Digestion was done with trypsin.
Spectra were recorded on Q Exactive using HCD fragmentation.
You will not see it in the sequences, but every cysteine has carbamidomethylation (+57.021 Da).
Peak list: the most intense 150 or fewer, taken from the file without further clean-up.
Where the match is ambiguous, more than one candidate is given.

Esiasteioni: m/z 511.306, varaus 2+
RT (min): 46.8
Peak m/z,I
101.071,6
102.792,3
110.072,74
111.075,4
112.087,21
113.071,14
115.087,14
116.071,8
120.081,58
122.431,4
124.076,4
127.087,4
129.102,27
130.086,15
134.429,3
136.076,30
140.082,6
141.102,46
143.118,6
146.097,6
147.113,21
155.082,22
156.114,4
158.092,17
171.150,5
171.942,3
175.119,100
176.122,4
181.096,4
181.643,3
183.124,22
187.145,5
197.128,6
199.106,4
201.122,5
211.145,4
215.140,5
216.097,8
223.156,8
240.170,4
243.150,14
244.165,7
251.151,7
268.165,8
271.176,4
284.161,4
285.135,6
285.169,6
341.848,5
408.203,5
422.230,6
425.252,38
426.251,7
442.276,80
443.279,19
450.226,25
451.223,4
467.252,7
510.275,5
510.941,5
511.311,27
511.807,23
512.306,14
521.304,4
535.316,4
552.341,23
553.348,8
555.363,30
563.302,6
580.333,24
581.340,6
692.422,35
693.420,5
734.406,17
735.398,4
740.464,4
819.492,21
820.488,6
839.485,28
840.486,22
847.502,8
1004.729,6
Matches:
- [Delta:H(2)C(2)]-RFHLPGIR | good
Mods: an acetaldehyde adduct on the N-terminus
Intensity explained: 65%
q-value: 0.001
Order not shown by the fragments: P5-G6
Explained peaks: 110.072 [H immonium], 111.075 [H immonium iso1], 112.087 [R-NH3 immonium], 120.081 [F immonium], 127.087 [internal PG-CO], 155.082 [internal PG], 158.092 [y1-NH3], 175.119 [y1], 176.122 [y1 iso1], 183.124 [b1], 211.145 [internal LP], 223.156 [internal HL-CO], 251.151 [internal HL], 268.165 [internal LPG], 271.176 [y2-NH3], 285.135 [internal FH], 425.252 [y4-NH3], 426.251 [y4-NH3 iso1], 442.276 [y4], 443.279 [y4 iso1], 450.226 [b3-NH3], 467.252 [b3], 552.341 [a4], 553.348 [a4 iso1], 555.363 [y5], 563.302 [b4-NH3], 580.333 [b4], 581.340 [b4 iso1], 692.422 [y6], 693.420 [y6 iso1], 734.406 [b6], 819.492 [a7], 839.485 [y7], 840.486 [y7 iso1], 847.502 [b7]